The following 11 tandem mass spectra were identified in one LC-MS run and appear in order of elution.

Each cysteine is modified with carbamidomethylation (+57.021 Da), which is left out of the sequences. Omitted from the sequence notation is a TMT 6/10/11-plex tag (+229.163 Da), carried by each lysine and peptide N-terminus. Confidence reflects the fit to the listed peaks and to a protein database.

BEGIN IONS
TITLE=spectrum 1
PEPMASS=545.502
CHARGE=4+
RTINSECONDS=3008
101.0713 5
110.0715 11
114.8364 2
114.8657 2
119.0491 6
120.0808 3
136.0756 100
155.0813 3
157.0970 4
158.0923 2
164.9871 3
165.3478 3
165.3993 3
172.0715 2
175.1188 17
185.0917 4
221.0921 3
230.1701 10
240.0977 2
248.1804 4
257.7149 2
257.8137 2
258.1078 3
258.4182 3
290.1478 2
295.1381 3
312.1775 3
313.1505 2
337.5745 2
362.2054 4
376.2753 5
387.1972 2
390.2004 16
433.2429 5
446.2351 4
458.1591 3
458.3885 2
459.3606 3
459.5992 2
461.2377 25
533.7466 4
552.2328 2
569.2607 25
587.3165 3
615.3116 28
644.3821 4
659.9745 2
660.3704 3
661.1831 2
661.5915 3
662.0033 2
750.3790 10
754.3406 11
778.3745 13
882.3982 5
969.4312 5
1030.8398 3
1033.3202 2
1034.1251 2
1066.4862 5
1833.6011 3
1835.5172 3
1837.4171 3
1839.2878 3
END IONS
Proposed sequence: CAPGYYGNPSQGQPCHR with an M+1 precursor
ID confidence: very high
PTMs: only the fixed ones; Molecular formula: C89[13C]4H137N28[15N]O28S2; Explained intensity: 77%; Bond coverage: 11 of 16; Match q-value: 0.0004; Source protein: Basement membrane-specific heparan sulfate proteoglycan core protein (Hspg2, Q05793); Position in protein: 1249-1265
Interpreted peaks:
m/z 101.0713: Q immonium
m/z 110.0715: H immonium
m/z 136.0756: Y immonium
m/z 155.0813: int PG
m/z 157.0970: int PS-CO
m/z 158.0923: y1-NH3
m/z 172.0715: int GN
m/z 175.1188: y1
m/z 185.0917: int PS
m/z 221.0921: int GY
m/z 230.1701: intact tag
m/z 295.1381: int PSQ-H2O
m/z 312.1775: y2
m/z 313.1505: int PSQ
m/z 362.2054: a1
m/z 390.2004: b1
m/z 433.2429: a2
m/z 461.2377: b2
m/z 533.7466: y9^2
m/z 552.2328: y4-NH3
m/z 569.2607: y4
m/z 587.3165: a4
m/z 615.3116: b4
m/z 750.3790: a5
m/z 754.3406: y6
m/z 778.3745: b5
m/z 882.3982: y7
m/z 969.4312: y8
m/z 1066.4862: y9

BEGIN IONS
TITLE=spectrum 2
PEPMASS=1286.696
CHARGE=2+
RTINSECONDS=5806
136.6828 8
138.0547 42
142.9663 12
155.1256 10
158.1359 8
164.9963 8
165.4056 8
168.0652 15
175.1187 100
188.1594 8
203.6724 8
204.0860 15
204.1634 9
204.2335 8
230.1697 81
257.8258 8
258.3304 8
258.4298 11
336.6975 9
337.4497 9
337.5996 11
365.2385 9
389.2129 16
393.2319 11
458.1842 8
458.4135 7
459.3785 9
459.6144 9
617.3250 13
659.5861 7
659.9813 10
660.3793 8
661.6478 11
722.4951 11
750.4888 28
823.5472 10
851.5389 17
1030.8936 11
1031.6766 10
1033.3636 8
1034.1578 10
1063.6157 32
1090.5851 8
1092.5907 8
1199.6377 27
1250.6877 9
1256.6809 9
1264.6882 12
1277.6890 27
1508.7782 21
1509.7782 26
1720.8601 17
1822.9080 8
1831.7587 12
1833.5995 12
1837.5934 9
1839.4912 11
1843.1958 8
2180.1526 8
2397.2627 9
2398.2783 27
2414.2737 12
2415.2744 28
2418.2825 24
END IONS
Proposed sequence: YKTPDEEFKEVEVDR with an M+1 precursor
ID confidence: very high
PTMs: only the fixed ones; Molecular formula: C107[13C]12H186N23[15N]3O36; Explained intensity: 47%; Bond coverage: 8 of 14; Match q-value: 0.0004; Source protein: Collagen alpha-1(XII) chain (Col12a1, Q60847); Position in protein: 1600-1614
Interpreted peaks:
m/z 175.1187: y1
m/z 230.1697: intact tag
m/z 365.2385: a1
m/z 389.2129: y3
m/z 393.2319: b1
m/z 617.3250: y5
m/z 722.4951: a2
m/z 750.4888: b2
m/z 823.5472: a3
m/z 851.5389: b3
m/z 1063.6157: b5
m/z 1250.6877: y8
m/z 1277.6890: p-NH3^2
m/z 1508.7782: y10
m/z 1509.7782: y10 isotope
m/z 1720.8601: y12
m/z 2397.2627: b14
m/z 2398.2783: b14 isotope

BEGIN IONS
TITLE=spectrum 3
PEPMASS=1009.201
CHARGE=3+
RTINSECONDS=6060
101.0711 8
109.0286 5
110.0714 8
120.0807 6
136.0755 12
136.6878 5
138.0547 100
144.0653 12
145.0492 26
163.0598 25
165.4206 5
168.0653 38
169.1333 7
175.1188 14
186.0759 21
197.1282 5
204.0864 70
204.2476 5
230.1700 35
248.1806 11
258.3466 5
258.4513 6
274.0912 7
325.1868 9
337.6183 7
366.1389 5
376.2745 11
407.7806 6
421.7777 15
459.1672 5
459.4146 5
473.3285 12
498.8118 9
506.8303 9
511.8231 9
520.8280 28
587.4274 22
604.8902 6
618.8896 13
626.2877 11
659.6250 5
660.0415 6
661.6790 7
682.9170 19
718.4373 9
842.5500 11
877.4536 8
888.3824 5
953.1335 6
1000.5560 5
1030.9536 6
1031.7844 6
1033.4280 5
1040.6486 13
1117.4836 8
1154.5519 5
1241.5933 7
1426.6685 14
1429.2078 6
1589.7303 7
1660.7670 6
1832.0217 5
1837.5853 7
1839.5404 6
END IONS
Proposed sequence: KPSAPTPVQAYGQSNYSTQTWVR with an M+1 precursor
ID confidence: very high
PTMs: only the fixed ones; Molecular formula: C130[13C]8H212N34[15N]2O40; Explained intensity: 33%; Bond coverage: 11 of 22; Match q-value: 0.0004; Source protein: Tensin-3 (Tns3, Q5SSZ5); Position in protein: 569-591
Interpreted peaks:
m/z 101.0711: Q immonium
m/z 136.0755: Y immonium
m/z 175.1188: y1
m/z 230.1700: intact tag
m/z 325.1868: int PVQ
m/z 421.7777: b4^2
m/z 511.8231: b6-H2O^2
m/z 520.8280: b6^2
m/z 587.4274: b1
m/z 618.8896: b8^2
m/z 682.9170: b9^2
m/z 718.4373: b10^2
m/z 842.5500: b4
m/z 877.4536: y7
m/z 1040.6486: b6
m/z 1154.5519: y9
m/z 1241.5933: y10
m/z 1426.6685: y12
m/z 1589.7303: y13
m/z 1660.7670: y14

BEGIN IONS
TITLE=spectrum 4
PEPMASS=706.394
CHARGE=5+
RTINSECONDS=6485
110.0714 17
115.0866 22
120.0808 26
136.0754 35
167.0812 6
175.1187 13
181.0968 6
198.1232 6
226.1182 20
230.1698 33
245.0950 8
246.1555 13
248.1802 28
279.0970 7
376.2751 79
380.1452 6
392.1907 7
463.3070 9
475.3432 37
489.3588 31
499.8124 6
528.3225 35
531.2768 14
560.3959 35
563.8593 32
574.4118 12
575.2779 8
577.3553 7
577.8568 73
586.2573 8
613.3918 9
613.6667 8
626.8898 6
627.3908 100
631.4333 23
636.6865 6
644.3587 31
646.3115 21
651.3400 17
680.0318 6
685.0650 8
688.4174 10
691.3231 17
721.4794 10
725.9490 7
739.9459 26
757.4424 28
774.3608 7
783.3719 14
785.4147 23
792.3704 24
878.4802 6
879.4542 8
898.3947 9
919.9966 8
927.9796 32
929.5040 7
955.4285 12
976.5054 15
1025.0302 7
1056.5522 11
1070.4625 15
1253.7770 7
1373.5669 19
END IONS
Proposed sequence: KWPQGVVPQPPPSTPATTEITTTPERPR with an M+1 precursor
ID confidence: high
PTMs: only the fixed ones; Molecular formula: C153[13C]8H258N40[15N]2O46; Explained intensity: 33%; Bond coverage: 10 of 27; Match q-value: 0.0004; Source protein: Multifunctional protein CAD (Cad, B2RQC6); Position in protein: 1811-1838
Interpreted peaks:
m/z 175.1187: y1
m/z 230.1698: intact tag
m/z 499.8124: b4^2
m/z 528.3225: b5^2
m/z 577.8568: b6^2
m/z 627.3908: b7^2
m/z 651.3400: y18^3
m/z 739.9459: b9^2
m/z 785.4147: y14^2
m/z 879.4542: y16^2
m/z 927.9796: y17^2
m/z 976.5054: y18^2
m/z 1025.0302: y19^2
m/z 1253.7770: b7

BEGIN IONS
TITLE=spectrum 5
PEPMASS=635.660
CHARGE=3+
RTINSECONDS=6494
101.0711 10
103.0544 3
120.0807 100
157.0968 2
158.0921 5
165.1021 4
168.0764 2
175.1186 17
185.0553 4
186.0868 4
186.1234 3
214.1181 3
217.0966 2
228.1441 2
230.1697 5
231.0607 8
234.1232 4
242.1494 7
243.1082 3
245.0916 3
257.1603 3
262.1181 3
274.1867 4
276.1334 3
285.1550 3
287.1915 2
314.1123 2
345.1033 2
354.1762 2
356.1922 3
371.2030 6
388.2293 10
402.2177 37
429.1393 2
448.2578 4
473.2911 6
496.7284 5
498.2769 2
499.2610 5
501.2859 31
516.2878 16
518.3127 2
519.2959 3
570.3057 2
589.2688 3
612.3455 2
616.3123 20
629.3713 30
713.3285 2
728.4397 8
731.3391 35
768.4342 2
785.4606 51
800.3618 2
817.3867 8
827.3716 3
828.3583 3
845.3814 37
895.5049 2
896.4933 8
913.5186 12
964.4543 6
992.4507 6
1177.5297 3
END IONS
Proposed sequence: GDVN[+0.9840]DNFQGVLQNVR
ID confidence: very high
PTMs: deamidation on N4; Molecular formula: C78[13C]4H130N23[15N]O28; Explained intensity: 92%; Bond coverage: 14 of 14; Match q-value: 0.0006; Source protein: Thrombospondin-1 (Thbs1, P35441); Position in protein: 202-216
Interpreted peaks:
m/z 101.0711: Q immonium
m/z 120.0807: F immonium
m/z 157.0968: int GV
m/z 158.0921: y1-NH3
m/z 175.1186: y1
m/z 186.0868: int QG
m/z 186.1234: int NV-CO
m/z 214.1181: int NV
m/z 230.1697: intact tag
m/z 231.0607: int N[+0.9840]D
m/z 234.1232: int NF-CO
m/z 242.1494: int LQ
m/z 243.1082: int QN
m/z 257.1603: y2-NH3
m/z 262.1181: int NF
m/z 274.1867: y2
m/z 276.1334: int FQ
m/z 285.1550: int QGV
m/z 287.1915: b1
m/z 345.1033: int N[+0.9840]DN
m/z 356.1922: int LQN
m/z 371.2030: y3-NH3
m/z 388.2293: y3
m/z 402.2177: b2
m/z 473.2911: a3
m/z 498.2769: y4-H2O
m/z 499.2610: y4-NH3
m/z 501.2859: b3
m/z 516.2878: y4
m/z 612.3455: y5-NH3
m/z 616.3123: b4
m/z 629.3713: y5
m/z 713.3285: b5-H2O
m/z 728.4397: y6
m/z 731.3391: b5
m/z 768.4342: y7-NH3
m/z 785.4606: y7
m/z 817.3867: a6
m/z 827.3716: b6-H2O
m/z 828.3583: b6-NH3
m/z 845.3814: b6
m/z 896.4933: y8-NH3
m/z 913.5186: y8
m/z 964.4543: a7
m/z 992.4507: b7
m/z 1177.5297: b9

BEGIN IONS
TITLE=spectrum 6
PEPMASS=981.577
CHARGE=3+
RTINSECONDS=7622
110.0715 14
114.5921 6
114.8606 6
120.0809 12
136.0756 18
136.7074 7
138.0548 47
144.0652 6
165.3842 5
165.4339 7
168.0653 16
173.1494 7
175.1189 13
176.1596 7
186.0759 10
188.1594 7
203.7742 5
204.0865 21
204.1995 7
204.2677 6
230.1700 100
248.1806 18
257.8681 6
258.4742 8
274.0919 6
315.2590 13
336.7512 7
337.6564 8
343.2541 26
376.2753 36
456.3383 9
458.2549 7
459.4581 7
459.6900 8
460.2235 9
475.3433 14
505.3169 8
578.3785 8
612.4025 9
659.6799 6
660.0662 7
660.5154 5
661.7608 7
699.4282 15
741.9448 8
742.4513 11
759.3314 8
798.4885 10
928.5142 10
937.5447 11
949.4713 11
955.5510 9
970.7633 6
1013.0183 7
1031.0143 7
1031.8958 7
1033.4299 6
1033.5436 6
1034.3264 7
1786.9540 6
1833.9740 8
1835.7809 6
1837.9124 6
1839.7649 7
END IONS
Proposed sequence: IINEVKPTEIYNLGAQSHVK with an M+2 precursor
ID confidence: high
Close rivals: IINEVKPTEIYN[+0.9840]LGAQSHVK with an M+1 precursor (very low)
Deamidation and a 13C precursor both add about 1 Da.
PTMs: only the fixed ones; Molecular formula: C125[13C]12H225N30[15N]3O37; Explained intensity: 43%; Bond coverage: 10 of 19; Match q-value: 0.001; Source protein: GDP-mannose 4,6 dehydratase (Gmds, Q8K0C9); Position in protein: 96-115
Interpreted peaks under the best match:
m/z 110.0715: H immonium
m/z 136.0756: Y immonium
m/z 230.1700: intact tag
m/z 315.2590: a1
m/z 343.2541: b1
m/z 376.2753: y1
m/z 456.3383: b2
m/z 475.3433: y2
m/z 578.3785: b6^2
m/z 612.4025: y3
m/z 699.4282: b4
m/z 741.9448: b9^2
m/z 742.4513: b9^2 isotope
m/z 798.4885: b5
m/z 937.5447: y7-H2O
m/z 955.5510: y7

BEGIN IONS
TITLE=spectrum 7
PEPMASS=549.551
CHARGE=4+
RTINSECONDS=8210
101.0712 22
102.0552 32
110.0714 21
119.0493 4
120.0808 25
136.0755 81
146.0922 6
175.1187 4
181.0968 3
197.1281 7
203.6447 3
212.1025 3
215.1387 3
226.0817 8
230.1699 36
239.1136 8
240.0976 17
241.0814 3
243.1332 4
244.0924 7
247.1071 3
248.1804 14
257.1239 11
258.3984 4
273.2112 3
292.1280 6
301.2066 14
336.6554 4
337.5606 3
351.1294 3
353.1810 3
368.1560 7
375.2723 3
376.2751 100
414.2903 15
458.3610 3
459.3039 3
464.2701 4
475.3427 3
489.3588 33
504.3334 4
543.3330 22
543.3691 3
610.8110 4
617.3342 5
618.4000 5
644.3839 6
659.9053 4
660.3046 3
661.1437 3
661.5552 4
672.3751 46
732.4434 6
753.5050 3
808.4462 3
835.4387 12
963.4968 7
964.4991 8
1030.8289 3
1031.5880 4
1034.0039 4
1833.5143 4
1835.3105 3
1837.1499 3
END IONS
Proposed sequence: ALEEYQQQLENELK with an M+2 precursor
ID confidence: very high
PTMs: only the fixed ones; Molecular formula: C91[13C]8H159N21[15N]2O32; Explained intensity: 69%; Bond coverage: 10 of 13; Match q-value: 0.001; Source protein: Utrophin (Utrn, E9Q6R7); Position in protein: 892-905
Interpreted peaks:
m/z 101.0712: Q immonium
m/z 102.0552: E immonium
m/z 136.0755: Y immonium
m/z 215.1387: int LE-CO
m/z 226.0817: int EN-H2O
m/z 230.1699: intact tag
m/z 243.1332: int LE
m/z 244.0924: int EN
m/z 257.1239: int QQ
m/z 273.2112: a1
m/z 292.1280: int YQ
m/z 301.2066: b1
m/z 376.2751: y1
m/z 414.2903: b2
m/z 489.3588: y2
m/z 543.3330: b3
m/z 618.4000: y3
m/z 644.3839: a4
m/z 672.3751: b4
m/z 732.4434: y4
m/z 835.4387: b5
m/z 963.4968: b6
m/z 964.4991: b6 isotope

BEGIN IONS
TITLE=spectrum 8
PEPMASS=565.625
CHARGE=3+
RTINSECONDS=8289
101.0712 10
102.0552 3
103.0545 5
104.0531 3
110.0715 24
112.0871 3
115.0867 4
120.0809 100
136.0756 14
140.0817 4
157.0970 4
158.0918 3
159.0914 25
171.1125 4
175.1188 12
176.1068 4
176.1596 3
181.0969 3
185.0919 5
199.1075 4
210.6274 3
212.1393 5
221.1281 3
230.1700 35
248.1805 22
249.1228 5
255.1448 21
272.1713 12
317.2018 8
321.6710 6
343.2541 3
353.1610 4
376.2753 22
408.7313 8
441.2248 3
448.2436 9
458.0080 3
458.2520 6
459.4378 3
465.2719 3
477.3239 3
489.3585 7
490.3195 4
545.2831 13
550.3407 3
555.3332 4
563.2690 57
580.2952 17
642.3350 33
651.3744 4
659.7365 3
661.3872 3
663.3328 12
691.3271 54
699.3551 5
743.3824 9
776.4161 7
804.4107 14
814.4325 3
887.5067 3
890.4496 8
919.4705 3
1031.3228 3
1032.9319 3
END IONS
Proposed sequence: SMDQLFTPSWPR with an M+1 precursor
ID confidence: very high
PTMs: only the fixed ones; Molecular formula: C74[13C]4H117N18[15N]O21S; Explained intensity: 71%; Bond coverage: 11 of 11; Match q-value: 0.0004; Source protein: Divergent protein kinase domain 1A (Dipk1a, Q9D6I7); Position in protein: 256-267
Interpreted peaks:
m/z 101.0712: Q immonium
m/z 104.0531: M immonium
m/z 112.0871: R-NH3 immonium
m/z 120.0809: F immonium
m/z 157.0970: int PS-CO
m/z 158.0918: y1-NH3
m/z 159.0914: W immonium
m/z 171.1125: int TP-CO
m/z 175.1188: y1
m/z 181.0969: int TP-H2O
m/z 185.0919: int PS
m/z 199.1075: int TP
m/z 221.1281: int FT-CO
m/z 230.1700: intact tag
m/z 249.1228: int FT
m/z 255.1448: y2-NH3
m/z 272.1713: y2
m/z 317.2018: b1
m/z 321.6710: y5^2
m/z 441.2248: y3-NH3
m/z 448.2436: b2
m/z 458.2520: y3
m/z 545.2831: y4
m/z 563.2690: b3
m/z 642.3350: y5
m/z 663.3328: a4
m/z 691.3271: b4
m/z 743.3824: y6
m/z 776.4161: a5
m/z 804.4107: b5
m/z 890.4496: y7

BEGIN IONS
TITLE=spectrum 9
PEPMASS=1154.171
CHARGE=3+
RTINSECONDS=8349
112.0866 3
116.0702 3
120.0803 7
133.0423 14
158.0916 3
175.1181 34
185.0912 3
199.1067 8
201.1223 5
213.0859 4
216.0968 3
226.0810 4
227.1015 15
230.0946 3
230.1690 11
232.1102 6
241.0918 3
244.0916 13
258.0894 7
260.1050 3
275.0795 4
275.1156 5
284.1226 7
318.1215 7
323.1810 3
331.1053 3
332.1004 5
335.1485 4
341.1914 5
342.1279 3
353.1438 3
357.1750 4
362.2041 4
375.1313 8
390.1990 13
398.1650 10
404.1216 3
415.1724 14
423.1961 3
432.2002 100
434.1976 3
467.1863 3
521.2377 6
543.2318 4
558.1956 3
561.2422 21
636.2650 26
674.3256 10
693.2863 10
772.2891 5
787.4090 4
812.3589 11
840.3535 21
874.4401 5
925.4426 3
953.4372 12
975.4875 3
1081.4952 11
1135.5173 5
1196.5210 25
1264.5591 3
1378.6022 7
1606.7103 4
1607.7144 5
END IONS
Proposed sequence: CMDGFLQDPEGNCVDINECTSLLEPCR with an M+2 precursor
ID confidence: high
PTMs: only the fixed ones; Molecular formula: C138[13C]4H225N38[15N]O51S5; Explained intensity: 92%; Bond coverage: 20 of 26; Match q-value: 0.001; Source protein: Fibulin-2 (Fbln2, P37889); Position in protein: 833-859
Interpreted peaks:
m/z 112.0866: R-NH3 immonium
m/z 120.0803: F immonium
m/z 133.0423: C(cam) immonium
m/z 158.0916: y1-NH3
m/z 175.1181: y1
m/z 185.0912: int DP-CO
m/z 199.1067: int PE-CO
m/z 201.1223: int SL
m/z 213.0859: int DP
m/z 216.0968: int QD-CO
m/z 227.1015: int PE
m/z 230.0946: int PC-CO
m/z 230.1690: intact tag
m/z 232.1102: int CV-CO
m/z 244.0916: int QD
m/z 258.0894: int PC
m/z 260.1050: int CV
m/z 275.0795: int NC
m/z 284.1226: int PEG
m/z 318.1215: y2-NH3
m/z 332.1004: int GNC
m/z 335.1485: y2
m/z 342.1279: int DPE
m/z 357.1750: int LQD
m/z 362.2041: a1
m/z 375.1313: int CVD
m/z 390.1990: b1
m/z 398.1650: int PEGN
m/z 404.1216: int NEC
m/z 415.1724: y3-NH3
m/z 432.2002: y3
m/z 521.2377: b2
m/z 543.2318: y4-H2O
m/z 558.1956: int PEGNC
m/z 561.2422: y4
m/z 636.2650: b3
m/z 674.3256: y5
m/z 693.2863: b4
m/z 787.4090: y6
m/z 812.3589: a5
m/z 840.3535: b5
m/z 874.4401: y7
m/z 925.4426: a6
m/z 953.4372: b6
m/z 975.4875: y8
m/z 1081.4952: b7
m/z 1135.5173: y9
m/z 1196.5210: b8
m/z 1264.5591: y10
m/z 1378.6022: y11
m/z 1606.7103: y13
m/z 1607.7144: y13 isotope

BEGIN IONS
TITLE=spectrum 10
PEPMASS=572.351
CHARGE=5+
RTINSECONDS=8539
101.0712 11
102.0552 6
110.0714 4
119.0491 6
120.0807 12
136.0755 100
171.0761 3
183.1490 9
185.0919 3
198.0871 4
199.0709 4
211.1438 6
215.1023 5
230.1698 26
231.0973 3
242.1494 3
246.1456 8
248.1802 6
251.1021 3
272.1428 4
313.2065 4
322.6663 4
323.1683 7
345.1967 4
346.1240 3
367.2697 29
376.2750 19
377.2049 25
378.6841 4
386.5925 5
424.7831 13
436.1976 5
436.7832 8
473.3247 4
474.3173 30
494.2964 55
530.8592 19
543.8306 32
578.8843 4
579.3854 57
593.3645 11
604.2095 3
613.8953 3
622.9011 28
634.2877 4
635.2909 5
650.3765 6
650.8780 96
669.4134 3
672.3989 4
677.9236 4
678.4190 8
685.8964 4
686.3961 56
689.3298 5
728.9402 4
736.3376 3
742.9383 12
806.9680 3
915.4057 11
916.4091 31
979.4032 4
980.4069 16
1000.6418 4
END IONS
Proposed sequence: DGLKDVVDALQSPLVDKK with an M+1 precursor
ID confidence: very high
PTMs: only the fixed ones; Molecular formula: C117[13C]16H226N26[15N]4O37; Explained intensity: 63%; Bond coverage: 15 of 17; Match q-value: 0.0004; Source protein: Acyl-coenzyme A thioesterase 1 (Acot1, O55137); Position in protein: 287-304
Interpreted peaks:
m/z 101.0712: Q immonium
m/z 183.1490: int PL-CO
m/z 185.0919: int SP
m/z 211.1438: int PL
m/z 215.1023: int DV
m/z 230.1698: intact tag
m/z 242.1494: int LQ
m/z 345.1967: b1
m/z 367.2697: y2^2
m/z 376.2750: y1
m/z 386.5925: y6^3
m/z 424.7831: y3^2
m/z 436.7832: b4^2
m/z 474.3173: y4^2
m/z 494.2964: b5^2
m/z 530.8592: y5^2
m/z 543.8306: b6^2
m/z 579.3854: y6^2
m/z 593.3645: b7^2
m/z 613.8953: y7-H2O^2
m/z 622.9011: y7^2
m/z 650.8780: b8^2
m/z 677.9236: y8-H2O^2
m/z 678.4190: y8-NH3^2
m/z 686.3961: b9^2
m/z 742.9383: b10^2
m/z 806.9680: b11^2

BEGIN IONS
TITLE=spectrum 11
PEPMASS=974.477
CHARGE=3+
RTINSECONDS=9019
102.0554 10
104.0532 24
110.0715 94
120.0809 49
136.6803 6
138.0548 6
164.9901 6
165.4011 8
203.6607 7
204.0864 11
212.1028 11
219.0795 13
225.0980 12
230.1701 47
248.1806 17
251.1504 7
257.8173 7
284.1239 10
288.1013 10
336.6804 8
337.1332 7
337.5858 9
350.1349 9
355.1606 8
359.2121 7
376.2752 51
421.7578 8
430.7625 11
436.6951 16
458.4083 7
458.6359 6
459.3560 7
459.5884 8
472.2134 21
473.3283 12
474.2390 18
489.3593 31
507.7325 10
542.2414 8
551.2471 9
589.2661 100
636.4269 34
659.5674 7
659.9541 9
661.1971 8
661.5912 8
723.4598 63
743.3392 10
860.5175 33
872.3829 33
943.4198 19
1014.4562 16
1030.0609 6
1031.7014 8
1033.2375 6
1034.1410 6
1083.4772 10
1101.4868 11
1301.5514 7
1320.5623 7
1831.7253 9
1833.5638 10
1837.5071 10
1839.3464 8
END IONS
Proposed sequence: EDDPGEAASMSMFSDFLHSFLK with an M+2 precursor
ID confidence: high
PTMs: only the fixed ones; Molecular formula: C124[13C]8H197N27[15N]2O41S2; Explained intensity: 70%; Bond coverage: 13 of 21; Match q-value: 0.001; Source protein: Nuclear pore complex protein Nup107 (Nup107, Q8BH74); Position in protein: 144-165
Interpreted peaks:
m/z 102.0554: E immonium
m/z 104.0532: M immonium
m/z 110.0715: H immonium
m/z 120.0809: F immonium
m/z 219.0795: int SM
m/z 225.0980: int HS
m/z 230.1701: intact tag
m/z 251.1504: int LH
m/z 284.1239: int PGE
m/z 350.1349: int FSD
m/z 355.1606: int PGEA
m/z 359.2121: b1
m/z 376.2752: y1
m/z 421.7578: y5-H2O^2
m/z 430.7625: y5^2
m/z 474.2390: b2
m/z 489.3593: y2
m/z 589.2661: b3
m/z 636.4269: y3
m/z 723.4598: y4
m/z 743.3392: b5
m/z 860.5175: y5
m/z 872.3829: b6
m/z 943.4198: b7
m/z 1014.4562: b8
m/z 1083.4772: b9-H2O
m/z 1101.4868: b9
m/z 1301.5514: b11-H2O

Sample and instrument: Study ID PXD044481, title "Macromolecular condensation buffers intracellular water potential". The sample was taken from Mus musculus. Primary mouse lung fibroblasts were adapted for two weeks to different temperatures and medium osmolarities to study proteome and phosphoproteome adaptation to changes in water potential. Ten samples (five conditions in duplicate) were TMT-labelled, pooled and fractionated. Experimental condition: material: primary lung fibroblasts; tmt channels: control, hypoosmotic, hyperosmotic, low temperature, high temperature (duplicates) mixed in one run. Digestion: trypsin. For these measurements the instrument was Q Exactive and fragmentation was done by HCD.